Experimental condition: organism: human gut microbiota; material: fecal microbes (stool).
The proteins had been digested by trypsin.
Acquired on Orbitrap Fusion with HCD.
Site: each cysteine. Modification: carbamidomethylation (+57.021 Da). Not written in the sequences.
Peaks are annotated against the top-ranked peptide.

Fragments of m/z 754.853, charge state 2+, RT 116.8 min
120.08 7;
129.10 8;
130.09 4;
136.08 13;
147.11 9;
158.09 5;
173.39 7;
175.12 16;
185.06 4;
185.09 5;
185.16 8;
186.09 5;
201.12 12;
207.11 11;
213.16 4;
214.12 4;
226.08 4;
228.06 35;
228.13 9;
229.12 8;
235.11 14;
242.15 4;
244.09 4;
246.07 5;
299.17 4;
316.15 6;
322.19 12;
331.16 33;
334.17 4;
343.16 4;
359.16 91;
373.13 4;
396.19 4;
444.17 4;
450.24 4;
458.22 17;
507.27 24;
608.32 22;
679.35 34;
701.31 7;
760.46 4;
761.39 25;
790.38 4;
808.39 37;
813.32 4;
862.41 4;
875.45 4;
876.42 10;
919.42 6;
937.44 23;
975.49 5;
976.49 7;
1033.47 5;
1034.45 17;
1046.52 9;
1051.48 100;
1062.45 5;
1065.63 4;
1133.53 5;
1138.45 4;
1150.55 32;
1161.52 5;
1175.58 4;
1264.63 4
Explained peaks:
* 120.08 = immonium F
* 158.09 = y1-NH3
* 175.12 = y1
* 185.16 = internal-LV-CO
* 186.09 = internal-GQ
* 201.12 = internal-DL-CO
* 213.16 = internal-LV
* 214.12 = internal-VN
* 226.08 = internal-NE-H2O
* 228.06 = b2-H2O
* 229.12 = internal-DL
* 244.09 = internal-NE
* 246.07 = b2
* 322.19 = y2
* 331.16 = a3
* 343.16 = internal-VNE
* 359.16 = b3
* 373.13 = internal-NEE
* 396.19 = y7-NH3²⁺
* 444.17 = internal-NEEA
* 450.24 = y3
* 458.22 = b4
* 507.27 = y4
* 608.32 = y5
* 679.35 = y6
* 701.31 = b6
* 790.38 = y7-H2O
* 808.39 = y7
* 813.32 = b7-NH3
* 919.42 = y8-H2O
* 937.44 = y8
* 1033.47 = y9-H2O
* 1034.45 = y9-NH3
* 1051.48 = y9
* 1133.53 = y10-NH3
* 1150.55 = y10
Suggested sequence: [+43.0058]-SDLVNEEATGQFR, 0.90
Modifications: carbamylation on the N-terminus; Cleavages seen: 11 of 12; Precursor neutral mass: 1507.691 Da; Residues whose order the peaks leave open: S1-D2